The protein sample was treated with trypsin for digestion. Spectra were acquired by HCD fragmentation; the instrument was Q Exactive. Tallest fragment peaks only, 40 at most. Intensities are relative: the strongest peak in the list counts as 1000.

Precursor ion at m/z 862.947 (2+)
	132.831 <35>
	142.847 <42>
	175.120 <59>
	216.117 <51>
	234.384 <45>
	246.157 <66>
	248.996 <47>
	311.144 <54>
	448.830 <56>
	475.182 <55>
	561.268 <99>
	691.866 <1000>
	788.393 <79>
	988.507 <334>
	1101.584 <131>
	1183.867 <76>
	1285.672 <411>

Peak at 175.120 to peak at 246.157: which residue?
The difference is 71.037, which corresponds to alanine (A), residue mass 71.037.

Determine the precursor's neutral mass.
Evaluating 2 × (m/z − 1.00728) gives 1723.879 Da.

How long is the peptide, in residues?
It has 17 residues.

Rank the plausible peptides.
VEGGPPSLTVNLGEEAR
Confidence in the match: 99%

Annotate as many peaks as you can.
175.12	y1
246.16	y2
561.27	y5
691.87	y13^2+
788.39	y7
988.51	y9
1101.58	y10
1285.67	y12

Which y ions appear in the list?
y1, y2, y5, y7, y9, y10, y12 and y13.

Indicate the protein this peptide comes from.
B-cell antigen receptor complex-associated protein alpha chain (Cd79a, P11911), residues 31 to 47.